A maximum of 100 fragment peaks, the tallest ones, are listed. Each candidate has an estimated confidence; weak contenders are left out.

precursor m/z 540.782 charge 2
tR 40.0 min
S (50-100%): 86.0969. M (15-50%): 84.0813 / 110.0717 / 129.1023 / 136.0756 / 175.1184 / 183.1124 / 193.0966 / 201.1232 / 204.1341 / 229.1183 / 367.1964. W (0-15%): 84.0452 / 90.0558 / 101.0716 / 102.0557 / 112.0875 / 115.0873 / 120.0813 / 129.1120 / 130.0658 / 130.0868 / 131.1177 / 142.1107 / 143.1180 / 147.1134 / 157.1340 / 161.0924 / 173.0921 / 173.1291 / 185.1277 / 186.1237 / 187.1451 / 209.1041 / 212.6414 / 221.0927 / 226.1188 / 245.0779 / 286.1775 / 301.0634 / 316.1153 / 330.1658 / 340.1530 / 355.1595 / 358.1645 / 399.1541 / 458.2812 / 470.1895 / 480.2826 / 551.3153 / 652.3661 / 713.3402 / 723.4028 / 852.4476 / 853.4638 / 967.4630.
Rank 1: LDEATALYGK
ID confidence: high
PTMs: none; Backbone bonds with an ion: 9 of 9; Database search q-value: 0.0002; Precursor neutral mass: 1079.549 Da; Order not fixed by the main ion series: none
What each peak is: 86.10: L/I immonium, 136.08: Y immonium, 129.10: y1-H2O, 229.12: b2, 367.20: y3, 84.08: K-NH3 immonium, 193.10: internal YG-CO, 201.12: a2, 204.13: y2, 147.11: y1, 480.28: y4, 157.13: internal AL-CO, 102.06: E immonium, 245.08: internal DE, 551.32: y5, 652.37: y6, 130.09: y1-NH3, 221.09: internal YG, 316.12: internal DEA, 84.05: E-H2O immonium, 852.45: y8, 173.09: internal AT, 967.46: y9, 723.40: y7, 358.16: b3, 186.12: y2-H2O, 340.15: b3-H2O, 286.18: internal TAL, 330.17: a3, 185.13: internal AL

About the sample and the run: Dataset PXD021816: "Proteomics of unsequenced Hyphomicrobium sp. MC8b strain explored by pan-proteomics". The sample under study is from Hyphomicrobium sp. MC8b. Sample details: strain: MC8b; material: cells; medium: mineral minimal medium; time: exponential phase; genome: PRJEB40967. The peptides result from digestion with trypsin. Acquisition instrument: Q Exactive HF.